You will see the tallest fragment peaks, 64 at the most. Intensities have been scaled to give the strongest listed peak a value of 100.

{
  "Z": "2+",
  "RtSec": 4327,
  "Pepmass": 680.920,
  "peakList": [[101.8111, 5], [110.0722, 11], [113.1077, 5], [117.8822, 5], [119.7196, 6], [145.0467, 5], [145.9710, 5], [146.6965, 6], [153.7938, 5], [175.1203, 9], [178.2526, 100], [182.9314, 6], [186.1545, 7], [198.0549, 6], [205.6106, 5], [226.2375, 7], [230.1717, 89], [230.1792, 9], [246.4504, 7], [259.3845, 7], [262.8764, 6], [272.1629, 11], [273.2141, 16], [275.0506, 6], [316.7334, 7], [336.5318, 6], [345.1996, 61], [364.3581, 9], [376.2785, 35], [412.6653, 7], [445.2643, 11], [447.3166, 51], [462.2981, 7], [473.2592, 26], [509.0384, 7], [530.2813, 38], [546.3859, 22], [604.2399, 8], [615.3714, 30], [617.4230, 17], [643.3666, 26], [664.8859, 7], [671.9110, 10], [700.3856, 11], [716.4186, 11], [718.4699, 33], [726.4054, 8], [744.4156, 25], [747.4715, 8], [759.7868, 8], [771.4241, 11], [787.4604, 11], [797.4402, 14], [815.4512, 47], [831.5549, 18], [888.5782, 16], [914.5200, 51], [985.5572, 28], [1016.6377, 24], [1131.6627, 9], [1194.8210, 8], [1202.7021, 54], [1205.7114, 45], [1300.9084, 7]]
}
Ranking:
1) [TMT6plex]-DQGLTAVAK[TMT6plex] (99%)
Formula: C54[13C]8H107N13[15N]2O18
Theoretical neutral mass: 1359.8128 Da
Organism: Desulfitobacterium hafniense
Order not shown by the fragments: none
Marked peaks:
230.1717  intact tag
272.1629  internal-GLT
345.1996  b(1)
376.2785  y(1)
445.2643  a(2)
447.3166  y(2)
473.2592  b(2)
530.2813  b(3)
546.3859  y(3)
615.3714  a(4)
617.4230  y(4)
643.3666  b(4)
671.9110  p-H2O²⁺
716.4186  a(5)
718.4699  y(5)
726.4054  b(5)-H2O
744.4156  b(5)
787.4604  a(6)
797.4402  b(6)-H2O
815.4512  b(6)
831.5549  y(6)
888.5782  y(7)
914.5200  b(7)
985.5572  b(8)
1016.6377  y(8)

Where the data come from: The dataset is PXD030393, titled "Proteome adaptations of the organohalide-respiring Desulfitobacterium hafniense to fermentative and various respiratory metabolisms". Biological source: Desulfitobacterium hafniense DCB-2. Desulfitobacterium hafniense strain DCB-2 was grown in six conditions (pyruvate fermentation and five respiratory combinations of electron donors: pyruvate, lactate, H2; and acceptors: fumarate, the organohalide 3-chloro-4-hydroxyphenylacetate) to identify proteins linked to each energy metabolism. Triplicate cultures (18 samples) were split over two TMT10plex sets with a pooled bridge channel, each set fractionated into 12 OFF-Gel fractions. Conditions of this sample: strain: DCB-2; material: cells; extract: OFF-Gel peptide fraction; fraction: 03. The protease used was trypsin. Peptides were fragmented with HCD and the spectra were recorded on Orbitrap Fusion Lumos.